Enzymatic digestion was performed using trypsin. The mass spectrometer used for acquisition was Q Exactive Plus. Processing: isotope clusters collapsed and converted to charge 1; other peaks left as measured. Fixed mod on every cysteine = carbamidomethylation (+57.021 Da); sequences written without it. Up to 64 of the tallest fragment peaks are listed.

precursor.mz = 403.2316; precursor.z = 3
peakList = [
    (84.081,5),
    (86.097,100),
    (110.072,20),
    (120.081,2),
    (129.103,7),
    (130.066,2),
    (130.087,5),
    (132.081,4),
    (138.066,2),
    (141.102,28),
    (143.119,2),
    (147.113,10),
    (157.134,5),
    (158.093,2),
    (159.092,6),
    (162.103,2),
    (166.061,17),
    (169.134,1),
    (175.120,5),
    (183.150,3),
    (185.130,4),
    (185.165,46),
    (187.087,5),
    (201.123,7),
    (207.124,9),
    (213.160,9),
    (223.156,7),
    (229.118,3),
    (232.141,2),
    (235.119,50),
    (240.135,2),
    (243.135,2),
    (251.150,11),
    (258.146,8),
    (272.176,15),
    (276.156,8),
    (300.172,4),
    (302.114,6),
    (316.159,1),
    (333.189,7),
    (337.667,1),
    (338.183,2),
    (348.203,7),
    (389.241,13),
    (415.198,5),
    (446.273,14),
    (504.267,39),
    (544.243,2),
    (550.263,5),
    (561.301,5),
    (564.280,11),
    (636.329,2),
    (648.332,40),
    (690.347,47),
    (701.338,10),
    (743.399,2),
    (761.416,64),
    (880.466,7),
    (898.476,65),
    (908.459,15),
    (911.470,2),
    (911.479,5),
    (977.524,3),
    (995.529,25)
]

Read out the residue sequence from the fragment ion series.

The precursor has m/z 403.2316 and charge 3+, which gives a neutral mass of 1206.673 Da.

y series from the C-terminal end, starting value H2O + H+ (19.018):
y1 175.120: +156.102 = R
y2 232.141: +57.021 = G
y3 333.189: +101.048 = T
y4 446.273: +113.084 = L/I
y5 561.301: +115.028 = D
y6 648.332: +87.031 = S
y7 761.416: +113.084 = L/I
y8 898.476: +137.060 = H
y9 995.529: +97.053 = P
Last y ion to MH+: 212.15 = a gap that may be L/I + V (this step gives no order)

Combined: [212.15 Da]PHLSDLTGR. These steps give only the mass of each gap. L is written for L/I.

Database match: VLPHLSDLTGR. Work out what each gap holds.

212.15: VL, 212.152 by calculation
Calculated mass 1206.672 Da; observed 1206.673 Da.

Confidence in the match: very strong
Peak annotations:
86.097: imm. L/I
110.072: imm. H
158.093: y1-NH3
175.120: y1
185.165: a2
201.123: internal LS
207.124: internal PH-CO
213.160: b2
223.156: internal HL-CO
229.118: internal DL
232.141: y2
235.119: internal PH
251.150: internal HL
316.159: y3-NH3
333.189: y3
338.183: internal HLS
348.203: internal LPH
446.273: y4
550.263: internal PHLSD
561.301: y5
648.332: y6
743.399: y7-H2O
761.416: y7
880.466: y8-H2O
898.476: y8
977.524: y9-H2O
995.529: y9